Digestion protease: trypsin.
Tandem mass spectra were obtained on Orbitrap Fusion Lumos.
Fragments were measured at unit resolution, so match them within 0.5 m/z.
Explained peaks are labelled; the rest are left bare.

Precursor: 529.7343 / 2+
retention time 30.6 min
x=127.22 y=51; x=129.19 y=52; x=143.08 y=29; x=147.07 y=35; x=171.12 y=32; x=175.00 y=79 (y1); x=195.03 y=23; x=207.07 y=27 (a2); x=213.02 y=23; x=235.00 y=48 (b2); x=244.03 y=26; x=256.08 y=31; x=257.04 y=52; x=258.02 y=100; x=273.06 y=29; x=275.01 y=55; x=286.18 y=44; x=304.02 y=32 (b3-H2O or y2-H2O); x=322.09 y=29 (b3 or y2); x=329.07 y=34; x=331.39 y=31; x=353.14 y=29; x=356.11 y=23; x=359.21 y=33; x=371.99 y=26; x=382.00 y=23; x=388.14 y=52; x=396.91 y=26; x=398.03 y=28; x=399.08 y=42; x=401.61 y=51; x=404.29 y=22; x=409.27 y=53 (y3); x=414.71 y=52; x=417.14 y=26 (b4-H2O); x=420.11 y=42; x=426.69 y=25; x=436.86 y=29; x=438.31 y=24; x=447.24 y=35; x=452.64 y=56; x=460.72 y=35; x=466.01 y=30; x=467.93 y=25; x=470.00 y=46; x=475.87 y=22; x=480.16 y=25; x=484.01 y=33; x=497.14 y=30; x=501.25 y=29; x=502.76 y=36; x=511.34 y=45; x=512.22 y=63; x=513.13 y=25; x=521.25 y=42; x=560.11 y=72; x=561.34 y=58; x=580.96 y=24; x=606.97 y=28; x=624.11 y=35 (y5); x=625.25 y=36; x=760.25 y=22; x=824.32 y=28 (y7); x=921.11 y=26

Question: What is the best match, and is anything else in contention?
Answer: M(ox)SSLSQSM(ox)R
Reliability: very high

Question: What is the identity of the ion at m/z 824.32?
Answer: The peak at m/z 824.32 is y7: the last 7 residues (SLSQSMR), charge 1+.

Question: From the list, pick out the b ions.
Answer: b2.

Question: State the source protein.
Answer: Uveal autoantigen with coiled-coil domains and ankyrin repeats (UACA, Q9BZF9), residues 932 to 940.

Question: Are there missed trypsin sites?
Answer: Zero.